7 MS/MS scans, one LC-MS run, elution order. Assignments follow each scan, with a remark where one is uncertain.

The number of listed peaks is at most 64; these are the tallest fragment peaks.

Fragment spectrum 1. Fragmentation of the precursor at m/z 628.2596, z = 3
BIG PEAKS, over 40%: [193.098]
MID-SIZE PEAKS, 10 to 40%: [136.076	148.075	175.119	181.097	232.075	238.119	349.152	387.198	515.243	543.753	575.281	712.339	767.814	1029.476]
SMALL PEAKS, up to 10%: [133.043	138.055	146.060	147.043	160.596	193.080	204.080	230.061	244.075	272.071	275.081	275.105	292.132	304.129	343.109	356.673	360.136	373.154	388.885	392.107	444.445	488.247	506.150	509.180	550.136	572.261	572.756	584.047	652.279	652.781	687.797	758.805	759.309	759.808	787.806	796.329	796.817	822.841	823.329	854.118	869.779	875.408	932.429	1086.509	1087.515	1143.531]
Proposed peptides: no reliable match

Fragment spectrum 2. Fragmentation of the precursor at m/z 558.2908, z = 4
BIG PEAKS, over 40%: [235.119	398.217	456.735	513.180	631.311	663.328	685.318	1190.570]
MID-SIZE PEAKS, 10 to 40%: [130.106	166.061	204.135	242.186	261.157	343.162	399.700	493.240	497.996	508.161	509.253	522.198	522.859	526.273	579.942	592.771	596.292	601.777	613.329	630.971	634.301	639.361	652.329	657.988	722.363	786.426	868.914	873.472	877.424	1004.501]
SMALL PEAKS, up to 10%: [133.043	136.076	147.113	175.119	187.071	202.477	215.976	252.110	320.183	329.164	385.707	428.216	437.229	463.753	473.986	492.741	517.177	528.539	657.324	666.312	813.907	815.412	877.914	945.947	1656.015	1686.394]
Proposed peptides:
- IKPHQGQHIGEMSFLQHNK as its M+1 isotope	99%
Annotated peaks:
y1	147.113
y2	261.157
y3	398.217
y4	526.273
y5	639.361
y5^2	320.183
y6	786.426
y7	873.472
y7^2	437.229
y8	1004.501
y10	1190.570
y11^2	652.329
y15^2	877.424
y16^2	945.947
y16^3	630.971
y17^3	663.328
b2	242.186
b8^2	463.753
b11^2	613.329
b13^2	722.363
y4-NH3	509.253
y15-NH3^2	868.914
internal-PHQGQH	685.318
y16^3 M+1	631.311

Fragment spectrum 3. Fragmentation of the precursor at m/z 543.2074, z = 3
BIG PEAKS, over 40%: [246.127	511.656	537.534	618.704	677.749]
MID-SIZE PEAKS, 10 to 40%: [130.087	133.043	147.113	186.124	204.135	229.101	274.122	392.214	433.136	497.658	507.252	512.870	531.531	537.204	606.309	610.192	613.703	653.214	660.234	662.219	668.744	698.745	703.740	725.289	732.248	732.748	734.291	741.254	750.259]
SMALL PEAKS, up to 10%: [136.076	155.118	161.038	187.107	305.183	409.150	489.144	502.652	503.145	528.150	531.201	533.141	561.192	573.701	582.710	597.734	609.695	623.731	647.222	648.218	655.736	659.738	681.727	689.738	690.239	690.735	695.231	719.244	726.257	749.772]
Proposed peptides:
- C[+57.0215]IC[+57.0215]NSGYEVDSTGK plus a calcium ion in place of two protons (+37.947 Da), site not determined	90%
Annotated peaks:
y1	147.113
y2	204.135
y3	305.183
y4	392.214
y6	606.309
y11^2	597.734
y12^2	677.749
y13^2	734.291
b2	274.122
y1-NH3	130.087
y2-H2O	186.124
y2-NH3	187.107
y12-H2O^2	668.744
y13-H2O^2	725.289
a1	133.043
a2	246.127
p-H2O^3	537.204
p-NH3^3	537.534
imm. Y	136.076

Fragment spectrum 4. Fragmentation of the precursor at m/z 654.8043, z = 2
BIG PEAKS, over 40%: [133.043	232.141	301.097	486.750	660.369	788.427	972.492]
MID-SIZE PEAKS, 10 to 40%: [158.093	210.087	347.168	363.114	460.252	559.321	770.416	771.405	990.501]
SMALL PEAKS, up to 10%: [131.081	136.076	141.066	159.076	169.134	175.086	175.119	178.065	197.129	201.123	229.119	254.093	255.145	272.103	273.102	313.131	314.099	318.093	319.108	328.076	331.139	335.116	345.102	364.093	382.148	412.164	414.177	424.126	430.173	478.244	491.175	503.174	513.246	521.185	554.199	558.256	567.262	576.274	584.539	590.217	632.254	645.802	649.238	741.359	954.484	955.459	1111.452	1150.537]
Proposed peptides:
- GTC[+57.0215]W[+15.9949]QTVIDGR	90%
Annotated peaks:
y1	175.119
y2	232.141
y3	347.168
y4	460.252
y5	559.321
y6	660.369
y7	788.427
y8	990.501
y9	1150.537
b2	159.076
b3	319.108
b4	521.185
b5	649.238
y1-NH3	158.093
y7-H2O	770.416
y7-NH3	771.405
y8-H2O	972.492
y8-H2O^2	486.750
y9-NH3^2	567.262
b2-H2O	141.066
b3-H2O	301.097
b4-H2O	503.174
a2	131.081
p-H2O^2	645.802
internal-TV	201.123
internal-ID	229.119
internal-W[+15.9949]Q	331.139
internal-C[+57.0215]W[+15.9949]-CO	335.116
internal-C[+57.0215]W[+15.9949]	363.114
internal-C[+57.0215]W[+15.9949]Q	491.175
imm. C(cam)	133.043

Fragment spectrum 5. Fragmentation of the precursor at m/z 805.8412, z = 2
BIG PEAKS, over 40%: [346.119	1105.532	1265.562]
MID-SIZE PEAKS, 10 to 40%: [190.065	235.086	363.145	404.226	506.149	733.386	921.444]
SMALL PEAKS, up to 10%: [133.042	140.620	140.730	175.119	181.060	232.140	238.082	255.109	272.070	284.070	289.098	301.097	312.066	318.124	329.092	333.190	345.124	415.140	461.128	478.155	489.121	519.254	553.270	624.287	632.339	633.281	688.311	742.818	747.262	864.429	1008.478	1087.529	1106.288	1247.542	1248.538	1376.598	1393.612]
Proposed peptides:
- [+57.0215]-C[+57.0215]QC[+57.0215]PSGMTLDATGR	90%
Annotated peaks:
y1	175.119
y2	232.140
y3	333.190
y4	404.226
y5	519.254
y6	632.339
y7	733.386
y8	864.429
y9	921.444
y10	1008.478
y11	1105.532
y11^2	553.270
y12	1265.562
y12^2	633.281
y13	1393.612
b2	346.119
b3	506.149
b6	747.262
y11-H2O	1087.529
y12-H2O	1247.542
y12-NH3	1248.538
y12-H2O^2	624.287
y13-NH3	1376.598
y13-H2O^2	688.311
b2-NH3	329.092
b3-NH3	489.121
a1	190.065
a2	318.124
a3	478.155
internal-QC[+57.0215]	289.098
internal-C[+57.0215]PS	345.124
imm. C(cam)	133.042

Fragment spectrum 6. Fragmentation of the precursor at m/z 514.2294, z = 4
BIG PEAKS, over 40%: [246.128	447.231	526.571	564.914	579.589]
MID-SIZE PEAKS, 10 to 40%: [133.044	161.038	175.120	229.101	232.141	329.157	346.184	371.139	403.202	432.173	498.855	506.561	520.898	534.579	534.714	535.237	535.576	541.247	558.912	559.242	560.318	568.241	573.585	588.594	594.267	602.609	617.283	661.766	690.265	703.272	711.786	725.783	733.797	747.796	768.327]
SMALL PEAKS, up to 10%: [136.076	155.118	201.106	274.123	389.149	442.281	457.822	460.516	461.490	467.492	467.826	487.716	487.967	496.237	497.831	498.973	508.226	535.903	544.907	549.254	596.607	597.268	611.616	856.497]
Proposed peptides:
- C[+57.0215]IDVRPGYC[+57.0215]YTALTNGR plus a calcium ion in place of two protons (+37.947 Da), site not determined	40%
Annotated peaks:
y1	175.120
y2	232.141
y3	346.184
y4	447.231
y5	560.318
y15^3	594.267
b2	274.123
b12^2	747.796
y3-NH3	329.157
b11-H2O^2	703.272
a1	133.044
a2	246.128
imm. Y	136.076

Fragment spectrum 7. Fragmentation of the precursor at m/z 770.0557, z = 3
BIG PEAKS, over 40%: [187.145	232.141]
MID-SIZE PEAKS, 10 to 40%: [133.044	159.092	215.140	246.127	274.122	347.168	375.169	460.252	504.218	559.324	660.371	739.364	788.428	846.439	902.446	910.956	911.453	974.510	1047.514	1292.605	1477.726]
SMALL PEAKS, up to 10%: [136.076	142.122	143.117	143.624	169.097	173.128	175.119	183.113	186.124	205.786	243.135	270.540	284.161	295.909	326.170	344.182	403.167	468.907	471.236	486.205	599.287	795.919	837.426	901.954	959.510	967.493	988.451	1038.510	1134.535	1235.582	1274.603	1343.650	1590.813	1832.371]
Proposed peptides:
- TIC[+57.0215]IETIK[+57.0215]GTC[+57.0215]WQTVIDGR	75%
Annotated peaks:
y1	175.119
y2	232.141
y3	347.168
y4	460.252
y5	559.324
y6	660.371
y7	788.428
y8	974.510
y9	1134.535
y10	1235.582
y11	1292.605
y12	1477.726
y12^2	739.364
y13	1590.813
y13^2	795.919
y14^2	846.439
y15^2	910.956
y16^2	967.493
y17^2	1047.514
b2	215.140
b3	375.169
y11-H2O	1274.603
y14-H2O^2	837.426
y15-H2O^2	901.954
y15-NH3^2	902.446
y17-H2O^2	1038.510
b5-H2O	599.287
a2	187.145
internal-IE	243.135
internal-IC[+57.0215]-CO	246.127
internal-IC[+57.0215]	274.122
internal-IET-H2O	326.170
internal-IET	344.182
internal-C[+57.0215]IE	403.167
internal-C[+57.0215]IET	504.218
imm. C(cam)	133.044
imm. W	159.092
y15^2 M+1	911.453

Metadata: Material from Homo sapiens was analysed. Purified proteins reduced (TCEP/urea), alkylated with iodoacetamide, trypsin digested, ZipTip C18 desalted; nano-LC on EasySpray PepMap C18, 30 min gradient, Q Exactive positive mode, top-10 HCD DDA. The sample: strain: HEK293T; material: recombinant protein purified from conditioned medium; genotype: wild type; protein: FBN1 N-terminal fragment. The peptides result from digestion with trypsin. Run on Q Exactive, fragmented with HCD.